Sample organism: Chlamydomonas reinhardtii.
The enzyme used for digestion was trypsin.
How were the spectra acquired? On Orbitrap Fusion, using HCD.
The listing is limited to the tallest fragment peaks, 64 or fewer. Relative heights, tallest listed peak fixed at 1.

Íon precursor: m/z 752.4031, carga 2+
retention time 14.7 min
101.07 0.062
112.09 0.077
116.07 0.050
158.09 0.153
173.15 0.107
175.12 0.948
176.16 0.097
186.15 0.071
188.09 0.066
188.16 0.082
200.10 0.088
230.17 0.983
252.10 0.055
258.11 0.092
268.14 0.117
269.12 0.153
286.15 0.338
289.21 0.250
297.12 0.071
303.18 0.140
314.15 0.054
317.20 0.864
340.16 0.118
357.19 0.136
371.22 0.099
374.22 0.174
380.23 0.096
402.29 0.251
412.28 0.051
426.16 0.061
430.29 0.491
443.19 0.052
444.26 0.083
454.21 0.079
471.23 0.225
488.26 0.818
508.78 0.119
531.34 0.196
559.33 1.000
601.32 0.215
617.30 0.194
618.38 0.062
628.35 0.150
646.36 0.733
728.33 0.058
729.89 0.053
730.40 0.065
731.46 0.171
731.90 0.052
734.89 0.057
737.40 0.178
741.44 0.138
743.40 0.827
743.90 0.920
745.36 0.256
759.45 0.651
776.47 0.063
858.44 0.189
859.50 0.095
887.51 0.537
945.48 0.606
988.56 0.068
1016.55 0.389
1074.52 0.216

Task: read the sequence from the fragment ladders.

The 2+ precursor ion, m/z 752.4031, has neutral mass 1502.792 Da.

y ions in order from the C-terminus, measured from water plus a proton (19.018):
y1 175.12: +156.10 = R
y2 303.18: +128.06 = Q
y3 374.22: +71.04 = A
y4 488.26: +114.04 = N
y5 617.30: +129.04 = E
y6 745.36: +128.06 = Q
y7 858.44: +113.08 = L/I
y8 945.48: +87.04 = S
y9 1074.52: +129.04 = E
Gap from the last y ion to MH+: 429.28 = possibly L/I + S, or T + V, after taking off the terminal +229.16

The b series is read from the N-terminus and starts from a proton (1.007):
b1 317.20: +316.19 = S with the terminal +229.16
b2 430.29: +113.09 = L/I
b3 559.33: +129.04 = E
b4 646.36: +87.03 = S
b5 759.45: +113.09 = L/I
b6 887.51: +128.06 = Q
b7 1016.55: +129.04 = E

The peptide [TMT6plex]-SLESLQENAQR is the match, with a theoretical mass of 1502.789 Da. The masses do not tell L from I, so that choice is not read from the ladders.

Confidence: 0.99
Annotation: 559.33 b3, 230.17 whole tag, 175.12 y1, 743.90 parent-NH3++, 317.20 b1, 743.40 parent-H2O++, 488.26 y4, 646.36 b4, 759.45 b5, 945.48 y8, 887.51 b6, 430.29 b2, 1016.55 b7, 286.15 y2-NH3, 745.36 y6, 402.29 a2, 289.21 a1, 471.23 y4-NH3, 1074.52 y9, 531.34 a3, 617.30 y5, 858.44 y7, 374.22 y3, 731.46 a5, 158.09 y1-NH3, 628.35 b4-H2O, 303.18 y2, 741.44 b5-H2O, 357.19 y3-NH3, 258.11 internal QE, 200.10 internal AQ, 112.09 immonium R-NH3, 988.56 a7, 101.07 immonium Q, 728.33 y6-NH3, 314.15 internal NAQ, 443.19 internal QENA, 412.28 b2-H2O